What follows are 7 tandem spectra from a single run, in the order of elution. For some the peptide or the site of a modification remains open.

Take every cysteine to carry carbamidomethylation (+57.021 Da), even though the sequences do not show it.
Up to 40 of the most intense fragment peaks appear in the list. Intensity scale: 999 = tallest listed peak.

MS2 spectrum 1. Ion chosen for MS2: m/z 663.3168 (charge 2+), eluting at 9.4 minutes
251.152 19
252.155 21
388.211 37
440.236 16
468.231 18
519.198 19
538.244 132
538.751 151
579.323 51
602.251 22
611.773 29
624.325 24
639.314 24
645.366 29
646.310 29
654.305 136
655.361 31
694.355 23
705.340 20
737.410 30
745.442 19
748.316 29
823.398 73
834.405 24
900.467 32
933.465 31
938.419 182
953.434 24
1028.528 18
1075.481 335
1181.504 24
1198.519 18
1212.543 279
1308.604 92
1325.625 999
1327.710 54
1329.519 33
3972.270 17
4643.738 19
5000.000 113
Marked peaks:
579.32,y4
694.36,y5
823.40,y6
938.42,y7
1075.48,y8
538.24,y8 2+
1212.54,y9
251.15,b2
388.21,b3
654.31,precursor-H2O 2+
1325.63,precursor
519.20,int HHDE
538.75,y8 2+ isotope
Sequence: IHHDEDQLYR (prob. 99%)
Error: +2.3 ppm; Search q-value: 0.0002

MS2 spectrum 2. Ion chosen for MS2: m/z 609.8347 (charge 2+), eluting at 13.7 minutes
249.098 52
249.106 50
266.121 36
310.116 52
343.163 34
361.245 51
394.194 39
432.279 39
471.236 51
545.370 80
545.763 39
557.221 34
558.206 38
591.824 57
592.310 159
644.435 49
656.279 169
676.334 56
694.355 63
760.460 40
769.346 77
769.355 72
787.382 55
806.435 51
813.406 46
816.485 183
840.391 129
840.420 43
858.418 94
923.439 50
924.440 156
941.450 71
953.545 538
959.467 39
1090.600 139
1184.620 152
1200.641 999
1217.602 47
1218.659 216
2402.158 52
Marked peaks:
361.25,y3
432.28,y4
545.37,y5
644.44,y6
816.49,y8
953.55,y9
1090.60,y10
266.12,b2
787.38,b7
394.19,b7 2+
858.42,b8
959.47,b9
249.10,b2-NH3
557.22,b5-H2O
558.21,b5-NH3
656.28,b6-H2O
840.42,b8-H2O
941.45,b9-H2O
471.24,b9-H2O 2+
1218.66,precursor
310.12,int HGD
Sequence: QHHGDVLATLK (prob. 95%)
Error: +2.6 ppm; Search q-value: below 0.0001

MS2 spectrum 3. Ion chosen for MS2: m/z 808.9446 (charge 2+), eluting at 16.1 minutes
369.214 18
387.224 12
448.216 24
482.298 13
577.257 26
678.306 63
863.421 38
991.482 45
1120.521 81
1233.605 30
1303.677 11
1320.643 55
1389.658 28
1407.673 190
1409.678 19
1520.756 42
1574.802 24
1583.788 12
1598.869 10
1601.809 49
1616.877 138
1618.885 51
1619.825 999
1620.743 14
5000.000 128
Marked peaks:
1303.68,y11
1616.88,precursor
Sequence: VTIHEDKPNVHSLK (prob. 60%); or anything else (prob. 40%)

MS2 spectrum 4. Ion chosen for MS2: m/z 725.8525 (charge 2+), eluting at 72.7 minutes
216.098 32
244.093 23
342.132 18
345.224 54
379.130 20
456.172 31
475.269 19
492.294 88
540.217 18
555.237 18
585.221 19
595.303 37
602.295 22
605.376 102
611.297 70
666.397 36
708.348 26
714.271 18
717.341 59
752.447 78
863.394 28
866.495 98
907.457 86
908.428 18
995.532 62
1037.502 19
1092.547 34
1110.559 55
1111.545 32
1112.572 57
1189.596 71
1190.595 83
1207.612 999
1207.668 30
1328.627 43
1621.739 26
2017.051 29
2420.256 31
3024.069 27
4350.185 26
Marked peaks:
345.22,y3
492.29,y4
605.38,y5
752.45,y6
866.50,y7
995.53,y8
1110.56,y9
1207.61,y10
244.09,b2
456.17,b4
585.22,b5
475.27,y4-NH3
1092.55,y9-H2O
1189.60,y10-H2O
1190.60,y10-NH3
595.30,y10-H2O 2+
216.10,a2
717.34,precursor-NH3 2+
342.13,int EPD
Sequence: NEPDENFLFGLR (prob. 99%)
Error: +1.1 ppm; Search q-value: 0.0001; Protein: Kinase (EDS130_LOCUS27169, A0A814ZL35)

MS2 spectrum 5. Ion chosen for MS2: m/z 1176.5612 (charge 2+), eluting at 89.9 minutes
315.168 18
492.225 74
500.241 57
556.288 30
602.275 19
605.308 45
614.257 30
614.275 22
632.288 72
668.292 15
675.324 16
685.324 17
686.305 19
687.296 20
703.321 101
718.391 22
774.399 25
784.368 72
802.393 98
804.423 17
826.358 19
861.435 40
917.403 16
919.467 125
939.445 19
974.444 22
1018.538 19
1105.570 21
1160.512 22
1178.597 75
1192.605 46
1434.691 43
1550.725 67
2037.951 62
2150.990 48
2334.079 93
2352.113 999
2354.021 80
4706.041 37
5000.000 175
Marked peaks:
492.23,y4
605.31,y5
718.39,y6
919.47,y9
1018.54,y10
1105.57,y11
1192.61,y12
974.44,b9
1160.51,b10
686.31,b6-H2O
2352.11,precursor
Sequence: SLDWMAVNGWSSVGGSLLGCQK (prob. 90%)
Error: +1.7 ppm; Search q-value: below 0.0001

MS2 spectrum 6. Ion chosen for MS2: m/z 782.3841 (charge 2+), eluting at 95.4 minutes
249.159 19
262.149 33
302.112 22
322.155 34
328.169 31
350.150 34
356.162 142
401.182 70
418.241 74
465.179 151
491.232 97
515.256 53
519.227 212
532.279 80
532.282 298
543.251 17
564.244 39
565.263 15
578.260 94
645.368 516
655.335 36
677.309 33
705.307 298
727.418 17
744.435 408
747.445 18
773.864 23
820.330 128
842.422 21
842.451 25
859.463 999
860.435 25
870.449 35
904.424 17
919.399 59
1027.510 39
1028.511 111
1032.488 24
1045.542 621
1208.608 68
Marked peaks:
262.15,y2
418.24,y4
532.28,y5
645.37,y6
744.44,y7
859.46,y8
1045.54,y9
1208.61,y10
356.16,b3
519.23,b4
705.31,b5
820.33,b6
919.40,b7
1032.49,b8
515.26,y5-NH3
1028.51,y9-NH3
328.17,a3
491.23,a4
677.31,a5
773.86,precursor-NH3 2+
302.11,int WD
322.16,int YW-CO
350.15,int YW
401.18,int WDV
465.18,int YWD
564.24,int YWDV
578.26,int LYWD
Sequence: (-17.03)-QMLYWDVINGVSR (prob. 99%)
Error: -1.0 ppm; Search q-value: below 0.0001

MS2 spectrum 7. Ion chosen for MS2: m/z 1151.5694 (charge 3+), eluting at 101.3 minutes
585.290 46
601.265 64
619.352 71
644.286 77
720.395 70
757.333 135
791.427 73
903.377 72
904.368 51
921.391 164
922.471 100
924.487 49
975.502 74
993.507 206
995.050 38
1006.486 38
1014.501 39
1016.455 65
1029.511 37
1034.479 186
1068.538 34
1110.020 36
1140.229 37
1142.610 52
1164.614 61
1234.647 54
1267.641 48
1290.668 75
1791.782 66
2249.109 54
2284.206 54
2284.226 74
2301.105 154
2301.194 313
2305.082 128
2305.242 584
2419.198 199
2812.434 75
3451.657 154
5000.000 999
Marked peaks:
619.35,y5
720.40,y6
791.43,y7
922.47,y8
993.51,y9
1234.65,y12
2249.11,y22
2419.20,y24
644.29,b6
921.39,b8
1034.48,b9
975.50,y9-H2O
903.38,b8-H2O
904.37,b8-NH3
1006.49,a9
Sequence: AEESNLNYIGLDGEIGCLVNGAGLAMATMDIIK (prob. 90%)
Error: +5.5 ppm; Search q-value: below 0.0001

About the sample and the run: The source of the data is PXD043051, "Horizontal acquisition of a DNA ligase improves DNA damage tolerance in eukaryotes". Sample from Adineta vaga. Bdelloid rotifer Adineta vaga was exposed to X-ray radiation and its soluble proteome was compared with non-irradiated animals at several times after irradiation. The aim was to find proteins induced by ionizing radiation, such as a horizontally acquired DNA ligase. The sample: material: whole animal soluble protein extract. Cleavage enzyme: trypsin. Spectra from timsTOF Pro.